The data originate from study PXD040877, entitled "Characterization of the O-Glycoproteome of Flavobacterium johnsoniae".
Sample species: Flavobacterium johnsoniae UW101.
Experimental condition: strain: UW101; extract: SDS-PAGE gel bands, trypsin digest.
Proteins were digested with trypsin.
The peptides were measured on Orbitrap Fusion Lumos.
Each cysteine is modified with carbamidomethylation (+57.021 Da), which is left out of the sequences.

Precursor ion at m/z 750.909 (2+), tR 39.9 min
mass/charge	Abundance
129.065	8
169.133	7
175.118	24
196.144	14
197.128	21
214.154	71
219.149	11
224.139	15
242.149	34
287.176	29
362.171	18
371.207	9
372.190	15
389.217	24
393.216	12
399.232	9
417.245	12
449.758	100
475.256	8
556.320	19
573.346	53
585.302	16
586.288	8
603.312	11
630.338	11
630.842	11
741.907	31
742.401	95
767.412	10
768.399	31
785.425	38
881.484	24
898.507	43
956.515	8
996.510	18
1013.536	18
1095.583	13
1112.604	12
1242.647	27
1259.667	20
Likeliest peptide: QIFVDLPDIRER 0.98
Explained intensity: 88%; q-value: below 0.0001; Taxon: Flavobacterium johnsoniae
Annotation: {"y1": 175.118, "a2": 214.154, "b2-H2O": 224.139, "b2": 242.149, "internal FVD": 362.171, "b3-H2O": 371.207, "b3-NH3": 372.190, "b3": 389.217, "y6²⁺": 393.216, "internal IRE": 399.232, "y7²⁺": 449.758, "internal IFVD": 475.256, "y4-NH3": 556.320, "y4": 573.346, "b5-H2O": 585.302, "b5-NH3": 586.288, "b5": 603.312, "y10²⁺": 630.338, "y10²⁺ iso1": 630.842, "prec-H2O²⁺": 741.907, "prec-NH3²⁺": 742.401, "y6-H2O": 767.412, "y6-NH3": 768.399, "y6": 785.425, "y7-NH3": 881.484, "y7": 898.507, "y8-NH3": 996.510, "y8": 1013.536, "y9-NH3": 1095.583, "y9": 1112.604, "y10-NH3": 1242.647, "y10": 1259.667}